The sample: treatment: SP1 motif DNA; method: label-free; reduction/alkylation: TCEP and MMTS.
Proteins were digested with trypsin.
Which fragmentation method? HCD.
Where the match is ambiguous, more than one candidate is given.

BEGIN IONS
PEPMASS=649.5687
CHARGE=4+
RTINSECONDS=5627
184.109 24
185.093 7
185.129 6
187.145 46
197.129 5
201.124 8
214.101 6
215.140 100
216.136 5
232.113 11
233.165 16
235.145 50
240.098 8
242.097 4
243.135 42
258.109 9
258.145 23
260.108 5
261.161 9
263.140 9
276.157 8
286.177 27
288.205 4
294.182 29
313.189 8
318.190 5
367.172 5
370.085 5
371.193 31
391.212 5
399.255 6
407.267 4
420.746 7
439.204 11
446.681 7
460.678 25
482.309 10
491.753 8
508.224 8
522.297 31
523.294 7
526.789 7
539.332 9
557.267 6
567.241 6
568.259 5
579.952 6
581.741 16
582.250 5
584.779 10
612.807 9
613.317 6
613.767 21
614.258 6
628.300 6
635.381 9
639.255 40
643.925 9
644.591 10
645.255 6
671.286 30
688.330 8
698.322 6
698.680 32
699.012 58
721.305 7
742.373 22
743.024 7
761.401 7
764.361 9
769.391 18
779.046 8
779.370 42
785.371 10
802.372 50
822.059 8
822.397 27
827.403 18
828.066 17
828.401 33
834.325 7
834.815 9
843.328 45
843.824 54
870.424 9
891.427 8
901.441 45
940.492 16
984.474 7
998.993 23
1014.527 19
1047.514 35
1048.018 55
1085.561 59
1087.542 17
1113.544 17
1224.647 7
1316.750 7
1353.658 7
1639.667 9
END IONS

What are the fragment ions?
215.140 -> a2 | 243.135 -> b2 | 258.145 -> y2-H2O | 276.157 -> y2 | 313.189 -> internal PSK | 371.193 -> b3 | 568.259 -> y4 | 582.250 -> b5-NH3 | 612.807 -> y9++ | 628.300 -> internal PSKEDA | 698.680 -> y17+++ | 699.012 -> y17+++ iso1 | 742.373 -> y18+++ | 769.391 -> y12++ | 828.066 -> y20+++ | 828.401 -> b14++ | 891.427 -> y14++ | 940.492 -> y7 | 998.993 -> y16++ | 1047.514 -> y17++ | 1048.018 -> y17++ iso1 | 1087.542 -> y8 | 1353.658 -> y10

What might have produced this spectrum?
LEQMPSKEDAIEHFMKLYEEK (prob. 99%)

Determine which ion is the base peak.
The peak at m/z 215.140 belongs to a2, i.e. the first 2 residues (LE), charge 1+, minus CO.